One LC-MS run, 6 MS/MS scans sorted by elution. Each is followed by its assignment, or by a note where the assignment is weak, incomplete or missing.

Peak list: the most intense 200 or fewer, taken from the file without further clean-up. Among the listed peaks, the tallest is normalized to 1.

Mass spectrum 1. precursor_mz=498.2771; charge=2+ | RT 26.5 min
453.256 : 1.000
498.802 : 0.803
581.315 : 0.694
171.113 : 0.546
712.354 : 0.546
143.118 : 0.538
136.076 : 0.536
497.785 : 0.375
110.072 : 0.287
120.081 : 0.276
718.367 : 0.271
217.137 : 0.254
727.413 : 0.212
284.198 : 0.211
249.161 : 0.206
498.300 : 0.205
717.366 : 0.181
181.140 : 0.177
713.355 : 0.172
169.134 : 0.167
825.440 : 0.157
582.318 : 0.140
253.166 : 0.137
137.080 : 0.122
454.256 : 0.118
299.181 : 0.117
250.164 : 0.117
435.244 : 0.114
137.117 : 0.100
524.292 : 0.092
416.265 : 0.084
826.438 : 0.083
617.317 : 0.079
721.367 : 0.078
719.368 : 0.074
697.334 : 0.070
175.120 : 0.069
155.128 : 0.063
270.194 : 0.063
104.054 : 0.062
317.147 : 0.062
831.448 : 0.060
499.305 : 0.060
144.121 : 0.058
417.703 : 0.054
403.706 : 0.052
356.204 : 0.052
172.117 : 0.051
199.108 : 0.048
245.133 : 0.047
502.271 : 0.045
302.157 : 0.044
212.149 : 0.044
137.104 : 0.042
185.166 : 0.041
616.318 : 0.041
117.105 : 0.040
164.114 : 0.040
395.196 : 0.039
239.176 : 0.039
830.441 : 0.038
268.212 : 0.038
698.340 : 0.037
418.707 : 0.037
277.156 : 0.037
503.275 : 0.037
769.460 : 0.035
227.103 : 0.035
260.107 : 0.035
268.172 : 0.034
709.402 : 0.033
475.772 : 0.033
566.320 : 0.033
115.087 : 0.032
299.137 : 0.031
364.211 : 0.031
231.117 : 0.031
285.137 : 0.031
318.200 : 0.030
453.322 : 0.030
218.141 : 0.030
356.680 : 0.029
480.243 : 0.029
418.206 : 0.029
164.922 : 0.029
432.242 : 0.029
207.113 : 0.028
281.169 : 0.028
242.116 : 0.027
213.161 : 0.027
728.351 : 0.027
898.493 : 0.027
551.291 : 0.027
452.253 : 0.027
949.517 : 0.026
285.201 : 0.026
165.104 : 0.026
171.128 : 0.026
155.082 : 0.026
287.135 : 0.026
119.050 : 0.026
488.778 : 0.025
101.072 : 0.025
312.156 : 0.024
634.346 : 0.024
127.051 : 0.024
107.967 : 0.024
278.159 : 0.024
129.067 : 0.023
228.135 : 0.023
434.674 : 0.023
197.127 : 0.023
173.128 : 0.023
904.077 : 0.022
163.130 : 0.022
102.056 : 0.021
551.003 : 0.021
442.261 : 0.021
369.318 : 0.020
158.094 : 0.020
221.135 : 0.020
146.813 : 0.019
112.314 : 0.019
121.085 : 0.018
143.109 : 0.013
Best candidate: AVIMGAPGSGK[Label:13C(6)15N(2)], probability 0.99
Chemical formula: C36[13C]6H74N10[15N]2O13S
Matched intensity: 46%
Observed mass: 994.540 Da
Order not shown by the fragments: A1-V2
What each peak is:
- 101.072: internal GA-CO
- 104.054: imm. M
- 129.067: internal GA
- 137.117: y1-H2O
- 143.118: a2
- 144.121: a2 isotope
- 155.082: internal PG
- 155.128: y1
- 171.113: b2
- 172.117: b2 isotope
- 185.166: internal VI-CO
- 212.149: y2
- 213.161: internal VI
- 217.137: internal IM-CO
- 218.141: internal IM-CO isotope
- 242.116: internal PGS
- 245.133: internal IM
- 260.107: internal MGA
- 281.169: y3-H2O
- 284.198: b3
- 285.201: b3 isotope
- 299.137: internal PGSG
- 299.181: y3
- 302.157: internal IMG
- 356.204: y4
- 356.680: y8 2+
- 435.244: y5-H2O
- 453.256: y5
- 454.256: y5 isotope
- 524.292: y6
- 581.315: y7
- 582.318: y7 isotope
- 712.354: y8
- 713.355: y8 isotope
- 825.440: y9
- 826.438: y9 isotope

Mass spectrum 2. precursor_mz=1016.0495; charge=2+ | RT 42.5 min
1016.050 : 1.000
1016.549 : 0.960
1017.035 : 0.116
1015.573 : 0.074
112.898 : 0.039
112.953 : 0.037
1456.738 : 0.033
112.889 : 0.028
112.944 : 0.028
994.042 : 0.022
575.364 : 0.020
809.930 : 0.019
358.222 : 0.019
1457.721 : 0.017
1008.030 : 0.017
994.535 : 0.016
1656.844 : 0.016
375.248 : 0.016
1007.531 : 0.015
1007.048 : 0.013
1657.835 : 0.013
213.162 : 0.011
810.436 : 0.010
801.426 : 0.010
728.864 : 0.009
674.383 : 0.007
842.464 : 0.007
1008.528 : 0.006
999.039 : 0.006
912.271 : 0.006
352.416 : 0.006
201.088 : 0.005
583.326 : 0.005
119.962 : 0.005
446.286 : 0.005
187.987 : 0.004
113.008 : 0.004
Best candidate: IVAER[Label:13C(6)]PGTNSTGPAPMAPPR[Label:13C(6)], probability 0.90
Chemical formula: C74[13C]12H143N27O27S
Matched intensity: 84%
Observed mass: 2030.084 Da
Order not shown by the fragments: I1-V2, A3-E4, P6-G12, P13-A14, P15-M16, P18-R20
What each peak is:
- 201.088: internal AE
- 213.162: b2
- 358.222: y3-NH3
- 375.248: y3
- 446.286: y4
- 575.364: b5
- 674.383: y6
- 728.864: y15 2+
- 801.426: y16-NH3 2+
- 809.930: y16 2+
- 810.436: y16 2+ isotope
- 842.464: y8
- 1007.048: p-H2O 2+
- 1007.531: p-NH3 2+
- 1008.030: p-NH3 2+ isotope
- 1008.528: p-NH3 2+ 2nd isotope
- 1016.050: p 2+
- 1016.549: p 2+ isotope
- 1456.738: y15
- 1656.844: b17
- 1657.835: b17 isotope

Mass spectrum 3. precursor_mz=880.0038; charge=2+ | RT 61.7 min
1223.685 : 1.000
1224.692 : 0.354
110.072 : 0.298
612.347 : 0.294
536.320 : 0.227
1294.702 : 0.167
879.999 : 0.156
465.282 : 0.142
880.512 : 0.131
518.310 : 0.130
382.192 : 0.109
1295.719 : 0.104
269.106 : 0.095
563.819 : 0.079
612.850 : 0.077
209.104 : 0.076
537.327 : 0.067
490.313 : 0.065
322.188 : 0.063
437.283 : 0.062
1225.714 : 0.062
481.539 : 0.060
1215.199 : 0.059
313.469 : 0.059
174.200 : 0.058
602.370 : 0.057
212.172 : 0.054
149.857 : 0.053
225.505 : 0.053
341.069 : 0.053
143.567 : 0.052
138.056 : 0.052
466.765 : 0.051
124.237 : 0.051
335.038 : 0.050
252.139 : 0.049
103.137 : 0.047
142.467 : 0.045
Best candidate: LTIHAPPQELGPPVQR[Label:13C(6)], probability 0.90
Chemical formula: C73[13C]6H129N23O22
Matched intensity: 65%
Observed mass: 1757.993 Da
Order not shown by the fragments: L1-H4, P7-G11, P12-R16
What each peak is:
- 110.072: imm. H
- 209.104: internal HA
- 322.188: internal IHA
- 465.282: b4
- 518.310: b5-H2O
- 536.320: b5
- 537.327: b5 isotope
- 563.819: y10 2+
- 602.370: y5
- 612.347: y11 2+
- 612.850: y11 2+ isotope
- 879.999: p 2+
- 1223.685: y11
- 1224.692: y11 isotope

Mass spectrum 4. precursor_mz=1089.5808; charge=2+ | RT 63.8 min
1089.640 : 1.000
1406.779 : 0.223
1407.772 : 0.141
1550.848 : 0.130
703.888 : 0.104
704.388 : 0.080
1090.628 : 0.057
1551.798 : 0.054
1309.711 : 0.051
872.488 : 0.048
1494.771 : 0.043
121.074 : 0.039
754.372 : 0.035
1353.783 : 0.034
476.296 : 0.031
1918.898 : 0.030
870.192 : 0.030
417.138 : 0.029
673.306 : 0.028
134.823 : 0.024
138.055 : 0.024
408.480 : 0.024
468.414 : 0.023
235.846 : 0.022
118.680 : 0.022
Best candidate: GSLAEAVGSPPPAATPTPTPPTR[Label:13C(6)], probability 0.60
Observed mass: 2177.147 Da
What each peak is:
- 476.296: y4
- 703.888: y14 2+
- 704.388: y14 2+ isotope
- 754.372: b9-H2O
- 872.488: y8
- 1309.711: y13
- 1406.779: y14
- 1407.772: y14 isotope
- 1550.848: y16

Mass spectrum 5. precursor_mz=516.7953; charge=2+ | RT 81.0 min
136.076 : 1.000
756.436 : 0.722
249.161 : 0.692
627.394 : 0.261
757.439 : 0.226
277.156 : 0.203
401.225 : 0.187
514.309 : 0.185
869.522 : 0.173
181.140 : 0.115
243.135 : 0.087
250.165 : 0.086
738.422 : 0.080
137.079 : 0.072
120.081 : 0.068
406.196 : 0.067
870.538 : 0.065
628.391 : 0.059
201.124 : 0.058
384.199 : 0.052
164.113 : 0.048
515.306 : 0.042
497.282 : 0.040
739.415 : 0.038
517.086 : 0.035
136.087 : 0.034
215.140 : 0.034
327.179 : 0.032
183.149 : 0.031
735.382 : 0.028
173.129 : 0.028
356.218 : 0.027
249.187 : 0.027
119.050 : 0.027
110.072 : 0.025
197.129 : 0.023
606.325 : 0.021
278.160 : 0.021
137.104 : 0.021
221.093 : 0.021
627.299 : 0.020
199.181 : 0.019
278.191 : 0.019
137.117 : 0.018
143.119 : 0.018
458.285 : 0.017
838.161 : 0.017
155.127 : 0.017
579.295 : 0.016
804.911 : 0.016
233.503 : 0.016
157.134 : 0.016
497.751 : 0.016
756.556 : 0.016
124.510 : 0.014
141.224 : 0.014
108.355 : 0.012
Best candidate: YLELLGYR[Label:13C(6)], probability 0.99
Chemical formula: C43[13C]6H75N11O13
Matched intensity: 85%
Observed mass: 1031.576 Da
Order not shown by the fragments: G6-Y7
What each peak is:
- 136.076: imm. Y
- 137.079: imm. Y isotope
- 164.113: y1-NH3
- 181.140: y1
- 215.140: internal LE-CO
- 221.093: internal GY
- 243.135: internal LE
- 249.161: a2
- 250.165: a2 isotope
- 277.156: b2
- 278.160: b2 isotope
- 327.179: y2-NH3
- 356.218: internal LEL
- 384.199: y3-NH3
- 401.225: y3
- 406.196: b3
- 497.282: y4-NH3
- 514.309: y4
- 627.394: y5
- 628.391: y5 isotope
- 738.422: y6-H2O
- 739.415: y6-NH3
- 756.436: y6
- 757.439: y6 isotope
- 869.522: y7

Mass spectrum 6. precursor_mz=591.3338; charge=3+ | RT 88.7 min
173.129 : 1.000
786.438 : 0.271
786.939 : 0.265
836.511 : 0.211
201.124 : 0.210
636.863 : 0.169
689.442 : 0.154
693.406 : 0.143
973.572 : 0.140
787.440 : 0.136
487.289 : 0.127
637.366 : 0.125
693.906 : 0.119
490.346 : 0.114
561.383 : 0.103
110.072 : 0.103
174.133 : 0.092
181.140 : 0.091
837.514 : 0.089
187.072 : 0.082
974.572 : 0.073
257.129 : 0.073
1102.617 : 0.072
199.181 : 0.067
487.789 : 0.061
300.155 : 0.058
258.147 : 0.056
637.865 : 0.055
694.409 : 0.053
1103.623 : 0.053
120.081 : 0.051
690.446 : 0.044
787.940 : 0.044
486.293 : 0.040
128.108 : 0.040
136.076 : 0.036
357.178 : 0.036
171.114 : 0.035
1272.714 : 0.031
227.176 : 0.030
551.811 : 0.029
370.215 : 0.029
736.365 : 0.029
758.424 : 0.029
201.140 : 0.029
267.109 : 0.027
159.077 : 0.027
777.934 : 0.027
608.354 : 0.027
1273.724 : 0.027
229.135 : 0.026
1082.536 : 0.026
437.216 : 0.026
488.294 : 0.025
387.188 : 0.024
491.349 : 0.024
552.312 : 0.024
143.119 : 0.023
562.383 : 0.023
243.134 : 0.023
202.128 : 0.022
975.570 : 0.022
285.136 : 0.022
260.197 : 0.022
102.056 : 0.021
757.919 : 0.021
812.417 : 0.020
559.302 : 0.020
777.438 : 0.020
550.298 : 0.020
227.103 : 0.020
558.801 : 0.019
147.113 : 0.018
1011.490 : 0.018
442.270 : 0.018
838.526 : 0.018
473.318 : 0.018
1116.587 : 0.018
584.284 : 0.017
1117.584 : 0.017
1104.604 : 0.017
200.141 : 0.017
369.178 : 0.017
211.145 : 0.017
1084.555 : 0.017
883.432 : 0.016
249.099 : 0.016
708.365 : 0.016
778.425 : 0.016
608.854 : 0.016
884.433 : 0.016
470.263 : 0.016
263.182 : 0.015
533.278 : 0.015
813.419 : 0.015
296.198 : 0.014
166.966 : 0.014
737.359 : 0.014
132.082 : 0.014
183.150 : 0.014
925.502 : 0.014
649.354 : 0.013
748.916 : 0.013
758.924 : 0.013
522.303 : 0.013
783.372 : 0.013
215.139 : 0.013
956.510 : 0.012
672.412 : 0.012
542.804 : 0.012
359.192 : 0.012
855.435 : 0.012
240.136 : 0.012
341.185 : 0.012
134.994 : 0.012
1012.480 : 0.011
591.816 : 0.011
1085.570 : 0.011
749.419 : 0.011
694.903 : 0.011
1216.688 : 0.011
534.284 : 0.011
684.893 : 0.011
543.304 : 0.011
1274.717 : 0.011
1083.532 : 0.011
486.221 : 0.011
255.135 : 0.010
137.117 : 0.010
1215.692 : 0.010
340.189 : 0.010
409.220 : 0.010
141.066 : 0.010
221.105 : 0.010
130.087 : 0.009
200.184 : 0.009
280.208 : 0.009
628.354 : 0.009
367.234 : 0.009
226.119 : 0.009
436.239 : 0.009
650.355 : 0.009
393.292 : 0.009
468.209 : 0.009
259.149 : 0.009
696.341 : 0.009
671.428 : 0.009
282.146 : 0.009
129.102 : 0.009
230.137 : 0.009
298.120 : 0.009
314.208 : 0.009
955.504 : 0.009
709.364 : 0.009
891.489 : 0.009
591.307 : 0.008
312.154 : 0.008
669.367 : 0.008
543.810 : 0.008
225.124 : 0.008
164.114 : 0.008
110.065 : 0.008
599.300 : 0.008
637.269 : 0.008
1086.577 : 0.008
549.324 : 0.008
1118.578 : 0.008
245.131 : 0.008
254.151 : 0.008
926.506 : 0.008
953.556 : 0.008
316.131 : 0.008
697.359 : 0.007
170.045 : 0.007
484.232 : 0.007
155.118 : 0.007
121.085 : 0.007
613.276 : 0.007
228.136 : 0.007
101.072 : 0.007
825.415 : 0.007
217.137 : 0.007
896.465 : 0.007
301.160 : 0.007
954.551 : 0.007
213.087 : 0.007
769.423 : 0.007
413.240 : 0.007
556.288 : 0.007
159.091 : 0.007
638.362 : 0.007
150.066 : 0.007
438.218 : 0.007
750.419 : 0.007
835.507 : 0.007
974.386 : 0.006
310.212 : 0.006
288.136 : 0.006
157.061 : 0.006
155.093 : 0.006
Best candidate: SLGELGLEHFQAPLVR[Label:13C(6)], probability 0.99
Chemical formula: C74[13C]6H128N22O23
Matched intensity: 77%
Observed mass: 1770.980 Da
Order not shown by the fragments: S1-L2
What each peak is:
- 101.072: imm. Q
- 102.056: imm. E
- 110.072: imm. H
- 120.081: imm. F
- 121.085: imm. F isotope
- 143.119: internal LG-CO
- 159.077: internal GE-CO
- 164.114: y1-NH3
- 171.114: internal LG
- 173.129: a2
- 174.133: a2 isotope
- 181.140: y1
- 183.150: internal PL-CO
- 187.072: internal GE
- 201.124: b2
- 202.128: b2 isotope
- 211.145: internal PL
- 215.139: internal EL-CO
- 225.124: internal EL-H2O
- 240.136: b3-H2O
- 243.134: internal EL
- 249.099: internal EH-H2O
- 258.147: b3
- 259.149: b3 isotope
- 263.182: y2-NH3
- 267.109: internal EH
- 280.208: y2
- 282.146: internal LGE-H2O
- 285.136: internal HF
- 300.155: internal LGE
- 301.160: internal LGE isotope
- 310.212: internal PLV
- 357.178: internal GELG
- 359.192: a4
- 369.178: b4-H2O
- 387.188: b4
- 393.292: y3
- 413.240: internal LGEL
- 437.216: internal GLEH
- 438.218: internal GLEH isotope
- 473.318: y4-NH3
- 484.232: internal HFQA
- 487.289: y8 2+
- 487.789: y8 2+ isotope
- 488.294: y8 2+ 2nd isotope
- 490.346: y4
- 491.349: y4 isotope
- 533.278: b10-H2O 2+
- 542.804: y9-H2O 2+
- 543.304: y9-H2O 2+ isotope
- 543.810: y9-H2O 2+ 2nd isotope
- 551.811: y9 2+
- 552.312: y9 2+ isotope
- 561.383: y5
- 562.383: y5 isotope
- 608.354: y10 2+
- 608.854: y10 2+ isotope
- 628.354: y11-NH3 2+
- 636.863: y11 2+
- 637.366: y11 2+ isotope
- 637.865: y11 2+ 2nd isotope
- 638.362: y11 2+ 3rd isotope
- 672.412: y6-NH3
- 684.893: y12-NH3 2+
- 689.442: y6
- 690.446: y6 isotope
- 693.406: y12 2+
- 693.906: y12 2+ isotope
- 694.409: y12 2+ 2nd isotope
- 748.916: y13-H2O 2+
- 749.419: y13-H2O 2+ isotope
- 777.438: y14-H2O 2+
- 777.934: y14-H2O 2+ isotope
- 786.438: y14 2+
- 786.939: y14 2+ isotope
- 787.440: y14 2+ 2nd isotope
- 787.940: y14 2+ 3rd isotope
- 836.511: y7
- 837.514: y7 isotope
- 973.572: y8
- 974.572: y8 isotope
- 975.570: y8 2nd isotope
- 1102.617: y9
- 1103.623: y9 isotope
- 1215.692: y10
- 1216.688: y10 isotope
- 1272.714: y11
- 1273.724: y11 isotope
- 1274.717: y11 2nd isotope

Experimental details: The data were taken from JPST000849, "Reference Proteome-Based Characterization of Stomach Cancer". Organism(s): Homo sapiens. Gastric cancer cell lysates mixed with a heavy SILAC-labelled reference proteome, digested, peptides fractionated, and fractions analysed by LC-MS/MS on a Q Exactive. The sample: strain: SNU-16; material: cells; health: stomach cancer; fraction: fraction 6. Digestion enzyme: trypsin. Instrument = Q Exactive; fragmentation = HCD.